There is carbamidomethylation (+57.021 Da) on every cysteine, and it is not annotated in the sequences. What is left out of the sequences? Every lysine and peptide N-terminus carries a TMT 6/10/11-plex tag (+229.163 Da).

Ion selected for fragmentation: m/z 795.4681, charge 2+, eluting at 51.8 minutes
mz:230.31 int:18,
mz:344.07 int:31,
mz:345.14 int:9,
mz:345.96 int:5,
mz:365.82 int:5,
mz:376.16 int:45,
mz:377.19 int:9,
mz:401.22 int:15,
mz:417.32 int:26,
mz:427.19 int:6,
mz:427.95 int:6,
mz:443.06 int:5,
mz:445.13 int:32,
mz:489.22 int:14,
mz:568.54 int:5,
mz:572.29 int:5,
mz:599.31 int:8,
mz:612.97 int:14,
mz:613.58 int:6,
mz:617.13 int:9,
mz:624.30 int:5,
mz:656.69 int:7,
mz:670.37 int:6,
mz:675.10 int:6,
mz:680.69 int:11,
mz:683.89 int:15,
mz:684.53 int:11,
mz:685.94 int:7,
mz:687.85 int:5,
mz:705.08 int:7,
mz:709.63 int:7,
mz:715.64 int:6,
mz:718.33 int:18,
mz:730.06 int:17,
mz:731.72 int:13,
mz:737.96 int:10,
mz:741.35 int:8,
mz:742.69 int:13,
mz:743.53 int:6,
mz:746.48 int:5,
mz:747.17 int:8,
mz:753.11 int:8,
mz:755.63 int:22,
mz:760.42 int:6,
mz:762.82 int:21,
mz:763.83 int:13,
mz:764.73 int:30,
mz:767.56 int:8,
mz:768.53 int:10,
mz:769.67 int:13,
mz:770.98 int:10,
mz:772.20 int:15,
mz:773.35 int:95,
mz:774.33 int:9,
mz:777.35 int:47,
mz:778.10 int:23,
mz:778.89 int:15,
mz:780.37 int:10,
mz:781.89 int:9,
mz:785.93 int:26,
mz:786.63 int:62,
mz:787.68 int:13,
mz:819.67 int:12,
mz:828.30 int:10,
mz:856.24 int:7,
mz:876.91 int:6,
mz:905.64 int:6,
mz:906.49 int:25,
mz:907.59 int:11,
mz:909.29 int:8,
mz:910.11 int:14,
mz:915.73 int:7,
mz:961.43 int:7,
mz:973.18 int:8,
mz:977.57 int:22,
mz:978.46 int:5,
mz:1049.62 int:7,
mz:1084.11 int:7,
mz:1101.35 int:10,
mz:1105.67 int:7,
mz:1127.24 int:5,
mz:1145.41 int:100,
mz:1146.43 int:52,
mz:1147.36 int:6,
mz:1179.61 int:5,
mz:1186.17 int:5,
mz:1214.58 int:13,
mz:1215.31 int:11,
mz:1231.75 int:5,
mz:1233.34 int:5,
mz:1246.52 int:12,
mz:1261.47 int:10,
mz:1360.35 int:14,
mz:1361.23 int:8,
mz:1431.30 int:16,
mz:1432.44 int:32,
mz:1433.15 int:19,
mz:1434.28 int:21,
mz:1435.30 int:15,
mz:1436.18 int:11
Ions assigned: y1 = 376.16, y2 = 489.22, y4 = 718.33, y6 = 906.49, y7 = 977.57, y9 = 1145.41, y10 = 1246.52, b1 = 344.07, b2 = 445.13, b9 = 1101.35, b10 = 1214.58, y3-H2O = 599.31, b2-H2O = 427.19, parent-H2O++ = 786.63, y1 isotope = 377.19, y6 isotope = 907.59, y7 isotope = 978.46, y9 isotope = 1146.43
First choice: NTPAASTTQLK (confidence 99%)
Precursor mass error: +1.7 ppm; Share of listed intensity explained: 32%; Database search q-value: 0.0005; Protein: Coiled-coil and C2 domain-containing protein 1A (Cc2d1a, Q8K1A6); Location: 447-457; Measured neutral mass: 1588.922 Da; Stretches of unproven order: P3-A4, S6-T7, T8-Q9

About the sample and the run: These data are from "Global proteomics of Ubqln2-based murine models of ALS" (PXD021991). The study covers Homo sapiens and Mus musculus. Urea lysis, reduction/alkylation, methanol-chloroform precipitation, LysC/trypsin digestion, TMT10-plex labelling, basic-pH reversed-phase fractionation (12 fractions), nanoLC C18 with SPS-MS3 on an Orbitrap Fusion. Recorded for this sample: material: hippocampus; tmt channels: Ubqln2 knockout and wild type littermates mixed; method: TMT10-plex SPS-MS3, Orbitrap Fusion; fraction: 6. Protease for the digest: trypsin. These are CID spectra. Fragment masses are of low resolution, good to about 0.5 m/z.